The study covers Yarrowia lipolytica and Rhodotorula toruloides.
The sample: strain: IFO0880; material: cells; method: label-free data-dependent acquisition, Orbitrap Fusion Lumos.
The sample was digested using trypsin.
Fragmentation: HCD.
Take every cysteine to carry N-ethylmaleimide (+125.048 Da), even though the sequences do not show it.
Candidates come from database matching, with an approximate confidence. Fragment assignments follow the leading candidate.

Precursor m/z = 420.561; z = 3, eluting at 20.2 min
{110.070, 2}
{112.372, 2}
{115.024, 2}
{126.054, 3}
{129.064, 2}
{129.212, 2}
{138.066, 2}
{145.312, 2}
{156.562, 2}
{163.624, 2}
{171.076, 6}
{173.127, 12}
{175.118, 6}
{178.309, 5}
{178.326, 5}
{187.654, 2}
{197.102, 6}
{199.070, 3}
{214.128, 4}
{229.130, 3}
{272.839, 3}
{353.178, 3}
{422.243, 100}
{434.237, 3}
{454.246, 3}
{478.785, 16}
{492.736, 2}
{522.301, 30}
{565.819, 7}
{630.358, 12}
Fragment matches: y1 +R 175.118, y4 +STA 434.237, y6 +PV 630.358, y8 2+ +GR 422.243, y9 2+ +I 478.785, y10 2+ +S 522.301, y11 2+ +S 565.819, y2-NH3 229.130, b2-H2O 199.070, int. GR 214.128
Sequence: ESSIGRPVSTAR - very high
Calculated mass: 1258.6630 Da
Backbone bonds with an ion: 7 of 11
Protein's organism: Rhodotorula toruloides
Neutral mass: 1258.661 Da
Termini: one end was not made by the enzyme
Residues the ladder does not order: G5-R6, P7-V8, S9-A11